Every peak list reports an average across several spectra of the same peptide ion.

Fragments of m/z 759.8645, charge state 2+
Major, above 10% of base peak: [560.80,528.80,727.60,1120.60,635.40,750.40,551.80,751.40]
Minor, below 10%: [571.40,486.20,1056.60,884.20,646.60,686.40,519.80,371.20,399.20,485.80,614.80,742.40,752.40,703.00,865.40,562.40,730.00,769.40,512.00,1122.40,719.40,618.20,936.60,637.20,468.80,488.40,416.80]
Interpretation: ILGDPSADDM[Oxidation]ANKR
Match confidence: near certain
PTMs: oxidation on M10; Elemental formula: C61H103N19O24S; Theoretical neutral mass: 1517.7144 Da; Share of listed intensity explained: 48%; Order not fixed by the main ion series: I1-D4, P5-S6, A11-R14
Peak identities: y4+ (488.40), y5+ (635.40), y6+ (750.40), y7+ (865.40), y8++ (468.80), y10+ (1120.60), y10++ (560.80), b4+ (399.20), b8+ (769.40), y10-H2O++ (551.80), a4+ (371.20)

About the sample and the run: The sample analysed here came from Danio rerio. Dissociation method: CID. MS2 resolution: low (0.5 m/z tolerance).